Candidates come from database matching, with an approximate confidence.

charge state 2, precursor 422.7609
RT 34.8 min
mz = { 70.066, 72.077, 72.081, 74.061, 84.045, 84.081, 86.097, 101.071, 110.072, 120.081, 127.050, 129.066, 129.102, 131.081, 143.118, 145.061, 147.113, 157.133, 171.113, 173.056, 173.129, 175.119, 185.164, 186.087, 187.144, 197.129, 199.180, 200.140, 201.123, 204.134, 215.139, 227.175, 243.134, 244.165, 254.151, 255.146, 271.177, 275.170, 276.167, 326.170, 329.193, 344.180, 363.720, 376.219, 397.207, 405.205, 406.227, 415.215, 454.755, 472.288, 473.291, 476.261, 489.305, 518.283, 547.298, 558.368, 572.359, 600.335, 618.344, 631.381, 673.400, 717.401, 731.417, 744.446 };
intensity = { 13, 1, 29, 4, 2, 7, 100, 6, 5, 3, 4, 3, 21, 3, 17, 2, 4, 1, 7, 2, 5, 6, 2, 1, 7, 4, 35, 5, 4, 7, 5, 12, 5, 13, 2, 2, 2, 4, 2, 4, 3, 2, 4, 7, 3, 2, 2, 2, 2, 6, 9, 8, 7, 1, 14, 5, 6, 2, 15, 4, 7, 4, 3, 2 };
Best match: LLELTAKG
Confidence in the match: very strong
Other possibilities: nothing close
Modifications: none; Elemental formula: C38H69N9O12; Calculated monoisotopic mass: 843.5066 Da; Error: +0.8 ppm; Intensity explained: 49%; Stretches of unproven order: K7-G8
Peak annotations: 74.061: immonium T, 84.045: immonium E-H2O, 84.081: immonium K-NH3, 86.097: immonium L/I, 187.144: int LT-CO, 197.129: int LT-H2O, 199.180: a2, 200.140: int AK, 204.134: y2, 215.139: int LT, 227.175: b2, 243.134: int LE, 275.170: y3, 326.170: int ELT-H2O, 344.180: int ELT, 376.219: y4, 415.215: int ELTA, 489.305: y5, 600.335: y6-H2O, 618.344: y6

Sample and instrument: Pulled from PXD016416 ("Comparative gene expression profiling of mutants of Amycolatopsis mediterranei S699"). Biological source: Amycolatopsis mediterranei S699. Conditions of this sample: material: cells. Cleaved with trypsin. Instrument used: Q Exactive.